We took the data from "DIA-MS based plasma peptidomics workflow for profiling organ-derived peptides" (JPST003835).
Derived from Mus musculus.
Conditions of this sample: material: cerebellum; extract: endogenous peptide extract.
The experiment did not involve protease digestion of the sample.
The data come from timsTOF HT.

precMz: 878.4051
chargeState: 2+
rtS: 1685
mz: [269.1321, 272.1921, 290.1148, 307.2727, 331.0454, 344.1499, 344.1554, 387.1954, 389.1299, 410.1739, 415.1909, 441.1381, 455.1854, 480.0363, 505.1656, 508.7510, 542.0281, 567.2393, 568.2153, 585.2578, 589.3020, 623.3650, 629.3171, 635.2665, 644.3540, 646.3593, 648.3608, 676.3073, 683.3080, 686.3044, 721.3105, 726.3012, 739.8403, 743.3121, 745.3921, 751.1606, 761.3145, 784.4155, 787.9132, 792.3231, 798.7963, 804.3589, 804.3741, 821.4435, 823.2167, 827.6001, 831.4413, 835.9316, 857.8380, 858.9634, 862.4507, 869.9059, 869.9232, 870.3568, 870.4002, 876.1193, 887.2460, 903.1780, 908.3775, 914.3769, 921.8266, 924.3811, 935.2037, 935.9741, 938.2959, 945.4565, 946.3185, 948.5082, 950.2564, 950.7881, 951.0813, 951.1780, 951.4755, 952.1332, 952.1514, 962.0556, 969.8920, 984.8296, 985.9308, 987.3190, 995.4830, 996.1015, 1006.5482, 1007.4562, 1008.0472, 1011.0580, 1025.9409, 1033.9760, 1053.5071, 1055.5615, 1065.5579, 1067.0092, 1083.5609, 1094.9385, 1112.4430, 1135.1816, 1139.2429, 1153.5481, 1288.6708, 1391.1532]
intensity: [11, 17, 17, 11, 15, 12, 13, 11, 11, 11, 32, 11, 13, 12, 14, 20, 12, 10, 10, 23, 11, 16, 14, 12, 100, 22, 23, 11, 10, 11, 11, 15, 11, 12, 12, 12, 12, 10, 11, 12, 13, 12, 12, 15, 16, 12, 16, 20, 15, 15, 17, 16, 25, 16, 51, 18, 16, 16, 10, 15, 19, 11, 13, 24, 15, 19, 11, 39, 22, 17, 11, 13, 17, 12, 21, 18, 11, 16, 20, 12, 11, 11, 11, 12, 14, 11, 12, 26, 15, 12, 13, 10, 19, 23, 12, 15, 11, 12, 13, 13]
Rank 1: GASQAGMTGYGMPRQIM (90%)
Mods: none; Chemical formula: C72H118N22O23S3; Calculated monoisotopic mass: 1754.7902 Da; Matched intensity: 16%; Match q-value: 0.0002; Measured neutral mass: 1754.796 Da
Labelled peaks: 344.1554 = b4, 387.1954 = a5, 415.1909 = b5, 455.1854 = b6-NH3, 644.3540 = y5, 683.3080 = b14^2+, 686.3044 = b8-H2O, 743.3121 = b9-H2O, 761.3145 = b9, 924.3811 = b10, 995.4830 = y8, 1112.4430 = b12, 1153.5481 = y10